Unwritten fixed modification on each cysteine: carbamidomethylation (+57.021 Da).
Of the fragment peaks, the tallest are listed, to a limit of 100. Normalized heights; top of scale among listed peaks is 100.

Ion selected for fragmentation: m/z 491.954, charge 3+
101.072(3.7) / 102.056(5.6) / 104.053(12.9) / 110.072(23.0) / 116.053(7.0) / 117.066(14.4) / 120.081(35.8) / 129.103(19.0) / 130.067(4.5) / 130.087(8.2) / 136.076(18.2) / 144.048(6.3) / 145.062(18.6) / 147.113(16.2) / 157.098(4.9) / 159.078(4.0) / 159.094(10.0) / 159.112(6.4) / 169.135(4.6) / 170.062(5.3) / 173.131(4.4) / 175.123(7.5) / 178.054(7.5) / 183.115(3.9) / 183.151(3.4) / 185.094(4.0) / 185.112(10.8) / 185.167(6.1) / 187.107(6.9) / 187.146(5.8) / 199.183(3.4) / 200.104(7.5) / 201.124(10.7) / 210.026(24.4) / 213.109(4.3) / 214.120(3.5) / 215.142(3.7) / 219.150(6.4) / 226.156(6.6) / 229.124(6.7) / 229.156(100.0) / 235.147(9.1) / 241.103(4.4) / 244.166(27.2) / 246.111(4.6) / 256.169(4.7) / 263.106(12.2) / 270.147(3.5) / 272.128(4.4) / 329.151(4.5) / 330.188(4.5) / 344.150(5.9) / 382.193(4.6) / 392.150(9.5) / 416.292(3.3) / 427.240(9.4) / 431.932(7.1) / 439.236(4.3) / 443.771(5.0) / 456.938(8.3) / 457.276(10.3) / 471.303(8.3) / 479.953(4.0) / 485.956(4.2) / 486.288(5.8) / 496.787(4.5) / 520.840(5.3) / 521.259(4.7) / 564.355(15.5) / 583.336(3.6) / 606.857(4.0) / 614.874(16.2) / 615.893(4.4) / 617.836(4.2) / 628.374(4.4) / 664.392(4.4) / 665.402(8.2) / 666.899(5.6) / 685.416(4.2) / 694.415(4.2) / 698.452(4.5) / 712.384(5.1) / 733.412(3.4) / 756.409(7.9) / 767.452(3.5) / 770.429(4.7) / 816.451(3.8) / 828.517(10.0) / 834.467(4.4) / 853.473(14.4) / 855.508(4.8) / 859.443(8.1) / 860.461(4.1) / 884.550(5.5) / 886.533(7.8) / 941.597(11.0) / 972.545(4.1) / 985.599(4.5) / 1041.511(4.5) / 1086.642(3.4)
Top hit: SGTTSVIFRPLAPK
Conf.: very strong, 99%
Modifications: none
Chemical formula: C67H112N18O19
Theoretical neutral mass: 1472.8351 Da
Explained intensity: 28%
Cleavages seen: 8 of 13
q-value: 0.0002
Source protein: Synaptopodin 2-like protein (Synpo2l, Q8BWB1)
Residues: 477-490
Peak labels: 147.11 (y1), 244.17 (y2), 828.52 (y7), 941.60 (y8), 471.30 (y8 2+), 520.84 (y9 2+), 564.36 (y10 2+), 614.87 (y11 2+), 665.40 (y12 2+), 145.06 (b2), 246.11 (b3), 129.10 (y1-H2O), 130.09 (y1-NH3), 226.16 (y2-H2O), 329.15 (b4-H2O), 117.07 (a2), 485.96 (prec-H2O 3+), 120.08 (immonium F), 486.29 (prec-H2O 3+ isotope)

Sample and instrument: Sample from Mus musculus. Peptides were produced with trypsin as the protease. Fragmentation: HCD; instrument: Orbitrap Exploris 480.